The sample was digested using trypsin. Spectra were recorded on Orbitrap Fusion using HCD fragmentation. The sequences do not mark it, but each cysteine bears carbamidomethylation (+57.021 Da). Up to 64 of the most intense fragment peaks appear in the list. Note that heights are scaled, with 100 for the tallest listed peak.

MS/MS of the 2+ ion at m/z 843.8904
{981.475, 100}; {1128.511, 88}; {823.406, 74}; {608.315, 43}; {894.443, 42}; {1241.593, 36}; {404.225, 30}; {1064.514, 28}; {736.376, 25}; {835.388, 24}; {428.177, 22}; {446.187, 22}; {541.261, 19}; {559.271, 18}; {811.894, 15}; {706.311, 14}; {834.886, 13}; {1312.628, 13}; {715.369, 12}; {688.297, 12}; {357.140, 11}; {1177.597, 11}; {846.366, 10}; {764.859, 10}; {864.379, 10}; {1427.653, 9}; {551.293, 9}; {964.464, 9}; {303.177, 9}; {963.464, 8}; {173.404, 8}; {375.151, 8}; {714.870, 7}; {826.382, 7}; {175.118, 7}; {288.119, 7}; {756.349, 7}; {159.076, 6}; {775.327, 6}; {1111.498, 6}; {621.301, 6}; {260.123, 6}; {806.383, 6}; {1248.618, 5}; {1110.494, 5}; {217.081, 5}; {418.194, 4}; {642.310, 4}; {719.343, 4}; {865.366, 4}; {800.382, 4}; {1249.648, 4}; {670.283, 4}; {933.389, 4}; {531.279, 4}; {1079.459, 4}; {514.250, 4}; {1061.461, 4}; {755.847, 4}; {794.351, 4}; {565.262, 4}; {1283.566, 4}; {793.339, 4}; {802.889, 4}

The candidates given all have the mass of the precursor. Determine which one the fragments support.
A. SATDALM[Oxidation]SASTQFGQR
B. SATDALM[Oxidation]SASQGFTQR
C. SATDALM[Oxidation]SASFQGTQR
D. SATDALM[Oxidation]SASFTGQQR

Answer B: SATDALM[Oxidation]SASQGFTQR.

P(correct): 99%
Fragment ions:
175.118: y1
303.177: y2
404.225: y3
551.293: y4
608.315: y5
736.376: y6
823.406: y7
894.443: y8
981.475: y9
1128.511: y10
1241.593: y11
621.301: y11++
1312.628: y12
1427.653: y13
764.859: y14++
800.382: y15++
159.076: b2
260.123: b3
375.151: b4
446.187: b5
559.271: b6
706.311: b7
793.339: b8
864.379: b9
1079.459: b11
1283.566: b13
719.343: y6-NH3
806.383: y7-NH3
963.464: y9-H2O
1064.514: y10-CH4SO
1110.494: y10-H2O
1177.597: y11-CH4SO
755.847: y14-H2O++
756.349: y14-NH3++
357.140: b4-H2O
428.177: b5-H2O
541.261: b6-H2O
642.310: b7-CH4SO
688.297: b7-H2O
775.327: b8-H2O
846.366: b9-H2O
933.389: b10-H2O
1061.461: b11-H2O
418.194: a5
531.279: a6
811.894: precursor-CH4SO++
834.886: precursor-H2O++
217.081: internal TD
288.119: internal ATD
835.388: precursor-H2O++ M+1
964.464: y9-H2O M+1
1111.498: y10-H2O M+1